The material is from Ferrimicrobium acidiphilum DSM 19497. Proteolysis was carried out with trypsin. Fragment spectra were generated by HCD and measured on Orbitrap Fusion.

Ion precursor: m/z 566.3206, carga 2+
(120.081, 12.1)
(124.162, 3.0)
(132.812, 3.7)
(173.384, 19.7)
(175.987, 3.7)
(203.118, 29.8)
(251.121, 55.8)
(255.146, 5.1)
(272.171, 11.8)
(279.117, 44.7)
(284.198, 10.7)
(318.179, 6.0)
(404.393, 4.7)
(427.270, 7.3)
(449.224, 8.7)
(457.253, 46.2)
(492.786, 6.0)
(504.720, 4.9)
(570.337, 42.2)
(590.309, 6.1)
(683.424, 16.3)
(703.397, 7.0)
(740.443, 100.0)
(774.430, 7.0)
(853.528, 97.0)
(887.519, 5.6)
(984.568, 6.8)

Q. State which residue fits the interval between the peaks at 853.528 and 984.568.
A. The spacing comes out at 131.040. That corresponds to methionine (M), residue mass 131.040.

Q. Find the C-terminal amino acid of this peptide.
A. R, arginine.

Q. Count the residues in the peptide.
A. Peptide length = 10 residues.

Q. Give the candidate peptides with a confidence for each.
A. FMIGLLGQPR
P(correct): 99%

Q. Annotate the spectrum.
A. immonium F (120.081); a2 (251.121); y2-NH3 (255.146); y2 (272.171); b2 (279.117); internal IGL (284.198); y8++ (427.270); b4 (449.224); y4 (457.253); y9++ (492.786); y5 (570.337); y6 (683.424); y7 (740.443); y8 (853.528); y9 (984.568)